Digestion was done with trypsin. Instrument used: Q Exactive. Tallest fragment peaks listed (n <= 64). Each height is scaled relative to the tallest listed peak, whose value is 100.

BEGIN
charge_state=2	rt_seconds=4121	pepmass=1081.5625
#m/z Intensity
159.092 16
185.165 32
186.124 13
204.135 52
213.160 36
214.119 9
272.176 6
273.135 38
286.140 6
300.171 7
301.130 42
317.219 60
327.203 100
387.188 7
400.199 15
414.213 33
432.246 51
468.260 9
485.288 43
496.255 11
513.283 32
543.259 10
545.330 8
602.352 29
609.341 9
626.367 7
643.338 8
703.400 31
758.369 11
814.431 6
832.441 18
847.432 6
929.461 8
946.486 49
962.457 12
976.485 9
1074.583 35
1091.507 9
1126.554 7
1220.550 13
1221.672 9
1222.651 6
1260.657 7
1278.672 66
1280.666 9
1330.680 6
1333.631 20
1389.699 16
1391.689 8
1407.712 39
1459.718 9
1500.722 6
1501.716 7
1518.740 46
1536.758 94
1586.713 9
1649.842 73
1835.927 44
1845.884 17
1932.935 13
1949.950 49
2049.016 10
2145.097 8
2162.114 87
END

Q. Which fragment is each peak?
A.
ion	m/z
immonium W	159.092
a2	185.165
y2-H2O	186.124
y2	204.135
b2	213.160
internal-VN	214.119
internal-WL-CO	272.176
internal-NW-CO	273.135
internal-GID	286.140
internal-WL	300.171
internal-NW	301.130
y3	317.219
b3	327.203
internal-TGID	387.188
internal-VNW	400.199
internal-NWL	414.213
y4	432.246
a4	485.288
b4-NH3	496.255
b4	513.283
internal-NWLE	543.259
y5	545.330
y6	602.352
b5-NH3	609.341
b5	626.367
y7	703.400
y8-H2O	814.431
y8	832.441
y9-NH3	929.461
y9	946.486
y10	1074.583
y12-H2O	1260.657
y12	1278.672
b11	1330.680
y13-H2O	1389.699
y13	1407.712
b12	1459.718
y14-H2O	1518.740
y14	1536.758
y15	1649.842
y16	1835.927
y17-NH3	1932.935
y17	1949.950
y18	2049.016
precursor	2162.114

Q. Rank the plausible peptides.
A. {"IVNWLEEGFKNETGIDLGK": "99%"}

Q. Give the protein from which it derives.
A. Chaperone protein DnaK (dnaK, A0A0B7GVT9, Treponema phagedenis), residues 230 to 248.

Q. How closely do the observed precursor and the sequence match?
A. Expected m/z 1081.5600; deviation +2.3 ppm.

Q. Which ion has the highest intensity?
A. For m/z 327.203, the assignment is b3: the first 3 residues (IVN), charge 1+.